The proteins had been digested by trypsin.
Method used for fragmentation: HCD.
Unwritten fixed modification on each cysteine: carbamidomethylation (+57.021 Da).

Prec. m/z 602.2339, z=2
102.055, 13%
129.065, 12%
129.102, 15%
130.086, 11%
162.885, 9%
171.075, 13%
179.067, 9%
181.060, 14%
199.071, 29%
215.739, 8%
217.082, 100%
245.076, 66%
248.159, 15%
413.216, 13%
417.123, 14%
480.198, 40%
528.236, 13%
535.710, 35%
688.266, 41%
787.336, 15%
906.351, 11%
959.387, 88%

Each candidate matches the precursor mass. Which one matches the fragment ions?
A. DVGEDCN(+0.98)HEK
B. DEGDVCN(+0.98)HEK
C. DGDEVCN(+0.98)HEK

Option B. Matched fragment ions of the b and y series: 3 for A, 8 for B and 5 for C.

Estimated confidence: very strong
Ions assigned: 102.055 [imm(E)], 129.102 [y(1)-H2O+], 130.086 [y(1)-NH3+], 217.082 [a(2)+], 245.076 [b(2)+], 413.216 [y(3)+], 417.123 [b(4)+], 480.198 [y(8)++], 528.236 [y(4)+], 535.710 [y(9)-H2O++], 688.266 [y(5)+], 787.336 [y(6)+], 959.387 [y(8)+]